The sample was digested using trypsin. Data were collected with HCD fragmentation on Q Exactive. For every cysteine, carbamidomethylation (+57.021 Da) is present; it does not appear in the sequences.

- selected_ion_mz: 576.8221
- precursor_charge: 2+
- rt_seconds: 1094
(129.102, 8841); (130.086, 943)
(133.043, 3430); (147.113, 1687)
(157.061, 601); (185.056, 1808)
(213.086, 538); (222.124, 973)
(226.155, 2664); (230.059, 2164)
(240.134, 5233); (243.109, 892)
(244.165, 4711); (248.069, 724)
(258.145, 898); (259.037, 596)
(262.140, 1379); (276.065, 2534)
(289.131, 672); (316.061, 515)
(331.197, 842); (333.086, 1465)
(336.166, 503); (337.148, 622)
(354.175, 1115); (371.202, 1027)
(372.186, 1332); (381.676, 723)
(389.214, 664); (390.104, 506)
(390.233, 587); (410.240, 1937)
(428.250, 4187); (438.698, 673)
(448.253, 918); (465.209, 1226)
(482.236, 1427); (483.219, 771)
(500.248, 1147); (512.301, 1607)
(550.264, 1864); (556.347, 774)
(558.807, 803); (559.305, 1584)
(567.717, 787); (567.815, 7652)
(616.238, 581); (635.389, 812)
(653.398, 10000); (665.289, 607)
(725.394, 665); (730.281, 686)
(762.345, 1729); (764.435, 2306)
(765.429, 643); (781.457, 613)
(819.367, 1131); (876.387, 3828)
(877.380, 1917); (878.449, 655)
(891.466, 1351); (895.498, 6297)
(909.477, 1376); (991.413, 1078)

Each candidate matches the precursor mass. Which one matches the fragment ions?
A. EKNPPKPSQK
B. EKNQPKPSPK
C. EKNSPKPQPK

B: EKNQPKPSPK. b and y ions matched in the spectrum: 7 for A, 15 for B and 9 for C.

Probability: 0.99
Fragment matches: 147.113 -> y1 | 244.165 -> y2 | 331.197 -> y3 | 428.250 -> y4 | 556.347 -> y5 | 653.398 -> y6 | 781.457 -> y7 | 895.498 -> y8 | 448.253 -> y8(2+) | 512.301 -> y9(2+) | 258.145 -> b2 | 372.186 -> b3 | 500.248 -> b4 | 725.394 -> b6 | 909.477 -> b8 | 129.102 -> y1-H2O | 130.086 -> y1-NH3 | 226.155 -> y2-H2O | 410.240 -> y4-H2O | 635.389 -> y6-H2O | 764.435 -> y7-NH3 | 240.134 -> b2-H2O | 354.175 -> b3-H2O | 482.236 -> b4-H2O | 483.219 -> b4-NH3 | 891.466 -> b8-H2O | 567.815 -> precursor-H2O(2+) | 243.109 -> NQ internal | 371.202 -> KNQ internal